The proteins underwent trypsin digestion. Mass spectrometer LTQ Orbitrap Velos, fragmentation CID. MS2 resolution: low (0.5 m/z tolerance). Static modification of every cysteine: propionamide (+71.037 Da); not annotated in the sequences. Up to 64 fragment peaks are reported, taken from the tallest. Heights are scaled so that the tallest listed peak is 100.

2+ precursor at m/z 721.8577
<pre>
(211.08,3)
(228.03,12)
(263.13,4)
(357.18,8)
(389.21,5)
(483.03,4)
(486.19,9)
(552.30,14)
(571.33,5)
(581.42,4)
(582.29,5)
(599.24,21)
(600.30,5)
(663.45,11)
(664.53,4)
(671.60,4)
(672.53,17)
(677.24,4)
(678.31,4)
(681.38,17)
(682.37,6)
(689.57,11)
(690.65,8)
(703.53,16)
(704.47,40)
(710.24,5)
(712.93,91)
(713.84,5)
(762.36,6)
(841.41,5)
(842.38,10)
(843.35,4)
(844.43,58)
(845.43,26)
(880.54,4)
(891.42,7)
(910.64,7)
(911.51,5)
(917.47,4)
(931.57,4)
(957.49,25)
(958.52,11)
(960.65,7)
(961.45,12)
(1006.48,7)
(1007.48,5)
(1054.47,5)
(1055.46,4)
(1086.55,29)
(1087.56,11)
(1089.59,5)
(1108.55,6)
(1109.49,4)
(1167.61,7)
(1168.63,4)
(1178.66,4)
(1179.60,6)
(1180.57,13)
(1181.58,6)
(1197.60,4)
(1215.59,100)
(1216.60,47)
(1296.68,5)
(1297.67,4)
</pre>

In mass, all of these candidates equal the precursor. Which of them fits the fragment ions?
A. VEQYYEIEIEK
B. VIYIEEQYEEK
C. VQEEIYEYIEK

Answer: C

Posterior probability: 0.99
Fragment annotation:
y3	389.21
y4	552.30
y5	681.38
y6	844.43
y7	957.49
y8	1086.55
y9	1215.59
y10++	672.53
b2	228.03
b3	357.18
b4	486.19
b5	599.24
b6	762.36
b7	891.42
b8	1054.47
b9	1167.61
b10	1296.68
y9-H2O	1197.60
b2-NH3	211.08
b5-H2O	581.42
b5-NH3	582.29
a5	571.33
y10-H2O++ or y5-H2O	663.45
precursor-H2O++	712.93
b5 isotope	600.30
y5 isotope	682.37
y6 isotope	845.43
y7 isotope	958.52
b8 isotope	1055.46
y8 isotope	1087.56
b9 isotope	1168.63
y9 isotope	1216.60
b10 isotope	1297.67